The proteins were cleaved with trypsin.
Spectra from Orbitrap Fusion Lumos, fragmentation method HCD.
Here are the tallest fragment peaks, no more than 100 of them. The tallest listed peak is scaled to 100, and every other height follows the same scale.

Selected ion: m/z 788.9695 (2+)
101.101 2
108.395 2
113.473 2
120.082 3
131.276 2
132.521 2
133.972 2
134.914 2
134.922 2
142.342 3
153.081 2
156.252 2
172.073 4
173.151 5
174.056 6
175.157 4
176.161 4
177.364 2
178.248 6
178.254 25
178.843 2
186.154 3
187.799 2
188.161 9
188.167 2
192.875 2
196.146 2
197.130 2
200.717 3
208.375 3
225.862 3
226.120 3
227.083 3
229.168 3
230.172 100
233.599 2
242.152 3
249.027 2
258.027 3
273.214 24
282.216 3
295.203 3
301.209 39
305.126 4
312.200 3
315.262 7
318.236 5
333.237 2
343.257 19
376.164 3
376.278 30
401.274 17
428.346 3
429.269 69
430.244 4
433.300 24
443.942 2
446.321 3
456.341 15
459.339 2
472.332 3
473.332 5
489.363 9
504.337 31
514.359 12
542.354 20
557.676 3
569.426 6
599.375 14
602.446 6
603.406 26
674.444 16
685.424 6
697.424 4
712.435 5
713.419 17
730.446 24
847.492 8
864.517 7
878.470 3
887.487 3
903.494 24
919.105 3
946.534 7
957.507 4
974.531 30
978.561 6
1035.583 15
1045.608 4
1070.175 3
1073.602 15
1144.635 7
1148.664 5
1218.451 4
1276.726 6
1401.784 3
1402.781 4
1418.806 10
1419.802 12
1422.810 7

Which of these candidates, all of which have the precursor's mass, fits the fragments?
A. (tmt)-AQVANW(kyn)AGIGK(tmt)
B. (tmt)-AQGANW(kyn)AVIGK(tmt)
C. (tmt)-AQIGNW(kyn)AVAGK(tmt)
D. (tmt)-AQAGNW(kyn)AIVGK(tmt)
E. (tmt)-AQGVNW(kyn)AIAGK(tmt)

Choice C ((tmt)-AQIGNW(kyn)AVAGK(tmt)). Tally of matched b and y ions: 15 for A, 7 for B, 19 for C, 7 for D and 9 for E.

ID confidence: probable
Annotated peaks:
376.278 y1
433.300 y2
504.337 y3
603.406 y4
674.444 y5
864.517 y6
978.561 y7
1035.583 y8
1148.664 y9
1276.726 y10
301.209 b1
429.269 b2
542.354 b3
599.375 b4
713.419 b5
903.494 b6
974.531 b7
1073.602 b8
1144.635 b9
847.492 y6-NH3
957.507 b7-NH3
273.214 a1
401.274 a2
514.359 a3
685.424 a5
946.534 a7
1045.608 a8
172.073 internal GN
242.152 internal QI
305.126 internal NW(kyn)
376.164 internal NW(kyn)A
230.172 intact tag